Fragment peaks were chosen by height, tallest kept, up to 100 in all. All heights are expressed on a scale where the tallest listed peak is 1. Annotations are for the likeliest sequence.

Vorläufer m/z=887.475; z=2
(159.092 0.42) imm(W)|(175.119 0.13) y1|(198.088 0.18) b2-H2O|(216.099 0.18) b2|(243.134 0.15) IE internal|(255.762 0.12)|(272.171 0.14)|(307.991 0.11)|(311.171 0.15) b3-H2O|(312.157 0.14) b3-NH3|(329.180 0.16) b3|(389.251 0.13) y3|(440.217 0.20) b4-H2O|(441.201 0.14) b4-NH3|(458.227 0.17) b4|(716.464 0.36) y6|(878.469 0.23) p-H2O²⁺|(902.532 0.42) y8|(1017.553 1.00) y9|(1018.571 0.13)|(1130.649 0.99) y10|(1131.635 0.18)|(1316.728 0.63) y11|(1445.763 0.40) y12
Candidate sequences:
* QSIEWLDADTLILTR, probability 99%
Modified residues: none; Formula: C79H128N20O26; Theoretical neutral mass: 1772.9309 Da; Intensity explained: 90%; Bonds covered: 9 of 14; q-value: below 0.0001; Source protein: Prolyl endopeptidase family (CCNA_03801, A0A0H3CCK4); Residues: 233-247; Order taken from the database: Q1-S2, A8-D9, T10-I12, L13-T14

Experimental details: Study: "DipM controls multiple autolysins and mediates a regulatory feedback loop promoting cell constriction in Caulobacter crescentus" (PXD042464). Species of origin: Caulobacter vibrioides. Formaldehyde-crosslinked cells grown in M2G with xylose were lysed (French press, Triton X-100), anti-FLAG magnetic bead pull-down, on-bead trypsin digestion, C18 cleanup, LC-MS/MS on Q Exactive Plus. Conditions of this sample: strain: NA1000 derivative; material: cells; extract: anti-FLAG co-immunoprecipitation after formaldehyde crosslinking. The digesting enzyme was trypsin. Acquired on Q Exactive Plus with HCD.